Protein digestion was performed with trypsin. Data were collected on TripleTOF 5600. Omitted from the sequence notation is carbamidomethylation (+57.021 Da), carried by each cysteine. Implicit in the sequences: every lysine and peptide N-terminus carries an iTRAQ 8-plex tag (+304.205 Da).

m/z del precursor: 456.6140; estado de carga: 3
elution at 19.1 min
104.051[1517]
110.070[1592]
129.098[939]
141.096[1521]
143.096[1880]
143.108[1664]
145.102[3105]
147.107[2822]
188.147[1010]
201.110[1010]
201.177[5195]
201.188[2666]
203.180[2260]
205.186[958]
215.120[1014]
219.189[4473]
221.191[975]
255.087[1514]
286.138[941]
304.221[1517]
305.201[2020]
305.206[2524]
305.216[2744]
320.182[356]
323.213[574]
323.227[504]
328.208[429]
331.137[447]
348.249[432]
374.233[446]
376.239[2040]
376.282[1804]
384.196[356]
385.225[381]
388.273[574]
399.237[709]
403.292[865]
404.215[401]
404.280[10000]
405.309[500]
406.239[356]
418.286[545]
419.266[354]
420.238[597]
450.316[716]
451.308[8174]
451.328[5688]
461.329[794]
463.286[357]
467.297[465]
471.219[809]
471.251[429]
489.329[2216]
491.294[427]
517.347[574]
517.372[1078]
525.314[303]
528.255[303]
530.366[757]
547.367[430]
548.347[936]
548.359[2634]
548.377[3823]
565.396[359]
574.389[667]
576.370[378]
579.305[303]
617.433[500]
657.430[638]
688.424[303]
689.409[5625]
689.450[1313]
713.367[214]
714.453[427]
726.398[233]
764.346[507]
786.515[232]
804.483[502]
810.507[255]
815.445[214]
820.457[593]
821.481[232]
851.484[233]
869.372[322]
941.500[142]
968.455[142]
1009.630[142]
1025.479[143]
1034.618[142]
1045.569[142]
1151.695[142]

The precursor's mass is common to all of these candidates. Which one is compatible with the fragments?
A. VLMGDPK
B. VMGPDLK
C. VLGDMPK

Candidate C: VLGDMPK.

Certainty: highly likely, 95%
Fragment assignments:
b1	404.28
b4	689.41
y2	548.38
intact tag	305.22
a1	376.28
Imm-M	104.05
b2	517.37
internal LGD	286.14
y2-H2O	530.37
b3	574.39
b5	820.46